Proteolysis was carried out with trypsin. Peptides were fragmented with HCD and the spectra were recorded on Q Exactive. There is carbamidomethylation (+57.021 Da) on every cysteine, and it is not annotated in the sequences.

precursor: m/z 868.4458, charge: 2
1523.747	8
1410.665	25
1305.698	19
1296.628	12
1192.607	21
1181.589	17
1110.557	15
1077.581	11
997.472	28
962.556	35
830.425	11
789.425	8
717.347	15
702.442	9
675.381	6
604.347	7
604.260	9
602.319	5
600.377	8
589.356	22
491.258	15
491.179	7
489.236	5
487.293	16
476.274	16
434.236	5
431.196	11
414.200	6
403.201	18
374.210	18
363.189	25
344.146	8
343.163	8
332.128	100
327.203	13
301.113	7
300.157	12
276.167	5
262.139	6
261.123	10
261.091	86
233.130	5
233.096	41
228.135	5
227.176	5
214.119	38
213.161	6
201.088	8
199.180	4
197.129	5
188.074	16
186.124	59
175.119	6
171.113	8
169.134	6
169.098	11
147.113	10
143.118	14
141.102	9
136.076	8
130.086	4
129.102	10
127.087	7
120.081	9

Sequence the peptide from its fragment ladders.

Taking the precursor at m/z 868.4458 with its charge of 2+, we get a neutral mass of 1734.877 Da.

Beginning at water plus a proton (19.018), read the y ions from the C-terminus:
y1 147.113: +128.095 = K
y2 262.139: +115.026 = D
y3 363.189: +101.050 = T
y4 476.274: +113.085 = L/I
y5 589.356: +113.082 = L/I
y6 702.442: +113.086 = L/I
y8 962.556: +260.114 = perhaps L/I + M(+15.99), or P + Y (order unknown)
y9 1077.581: +115.025 = D
y10 1192.607: +115.026 = D
y11 1305.698: +113.091 = L/I
Mass difference, last y ion to MH+: 430.19 = a stretch that the mass alone does not identify

Starting from a proton (1.007), the b series reads from the N-terminus:
b2 261.091: +260.084 = perhaps E + M (order unknown)
b3 332.128: +71.037 = A
b4 431.196: +99.068 = V

Sequence with mass gaps: [260.084]AVLDD[260.114]LLLTDK. Each L may be isoleucine.

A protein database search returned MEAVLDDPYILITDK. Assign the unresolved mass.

The gap of 260.084 is ME, calculated 260.083.
The gap of 260.114 is PY, calculated 260.116.
The peptide's calculated mass is 1734.875 Da.

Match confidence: 99%
Identified fragments: 147.113 = y1 | 262.139 = y2 | 363.189 = y3 | 476.274 = y4 | 589.356 = y5 | 702.442 = y6 | 962.556 = y8 | 1077.581 = y9 | 1192.607 = y10 | 1305.698 = y11 | 261.091 = b2 | 332.128 = b3 | 431.196 = b4 | 129.102 = y1-H2O | 130.086 = y1-NH3 | 233.096 = a2 | 403.201 = a4 | 143.118 = int. AV-CO | 171.113 = int. AV | 199.180 = int. IL-CO | 201.088 = int. EA | 213.161 = int. VL | 227.176 = int. IL | 233.130 = int. PY-CO | 261.123 = int. PY | 300.157 = int. EAV | 344.146 = int. LDD | 374.210 = int. PYI | 487.293 = int. PYIL | 489.236 = int. DPYI | 491.179 = int. DDPY | 600.377 = int. PYILI | 136.076 = imm Y